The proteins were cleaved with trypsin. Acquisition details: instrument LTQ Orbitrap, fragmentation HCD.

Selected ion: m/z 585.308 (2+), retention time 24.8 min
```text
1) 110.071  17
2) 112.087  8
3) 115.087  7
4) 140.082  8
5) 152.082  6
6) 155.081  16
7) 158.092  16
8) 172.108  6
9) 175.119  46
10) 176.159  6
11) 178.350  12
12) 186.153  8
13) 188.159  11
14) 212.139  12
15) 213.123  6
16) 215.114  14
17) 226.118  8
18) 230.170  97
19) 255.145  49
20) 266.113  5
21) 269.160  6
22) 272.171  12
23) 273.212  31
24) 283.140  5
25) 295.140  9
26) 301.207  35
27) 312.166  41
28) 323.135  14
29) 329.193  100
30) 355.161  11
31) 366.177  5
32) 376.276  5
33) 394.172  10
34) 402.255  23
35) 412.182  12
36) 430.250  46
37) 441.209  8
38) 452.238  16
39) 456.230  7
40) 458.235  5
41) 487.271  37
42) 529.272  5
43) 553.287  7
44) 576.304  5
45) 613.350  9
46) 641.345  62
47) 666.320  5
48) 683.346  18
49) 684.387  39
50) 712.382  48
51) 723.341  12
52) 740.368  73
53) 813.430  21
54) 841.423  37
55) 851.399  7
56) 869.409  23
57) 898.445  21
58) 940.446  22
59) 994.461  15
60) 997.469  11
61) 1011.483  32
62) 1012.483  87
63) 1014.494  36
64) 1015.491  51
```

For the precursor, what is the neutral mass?
1168.601 Da, which is the difference m/z − 1.00728 multiplied by 2.

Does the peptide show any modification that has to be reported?
Yes. Mods: a TMT 6/10/11-plex tag on the N-terminus.

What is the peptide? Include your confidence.
(+229.16)-AEGPGAEGPR
Confidence: secure

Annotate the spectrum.
112.09 [immonium R-17], 155.08 [internal-GP], 158.09 [y1-17], 175.12 [y1], 226.12 [internal-PGA], 230.17 [cleaved tag], 255.15 [y2-17], 272.17 [y2], 273.21 [a1], 283.14 [internal-GPGA], 301.21 [b1], 312.17 [y3-17], 329.19 [y3], 355.16 [internal-PGAE], 402.26 [a2], 412.18 [internal-PGAEG], 430.25 [b2], 441.21 [y4-17], 458.24 [y4], 487.27 [b3], 529.27 [y5], 576.30 [precursor-18^2], 613.35 [a5], 641.35 [b5], 666.32 [y7-17], 683.35 [y7], 684.39 [a6], 712.38 [b6], 723.34 [y8-17], 740.37 [y8], 813.43 [a7], 841.42 [b7], 851.40 [y9-18], 869.41 [y9], 898.45 [b8]

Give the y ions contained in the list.
y1, y2, y3, y4, y5, y7, y8 and y9.

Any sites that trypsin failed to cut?
There are none.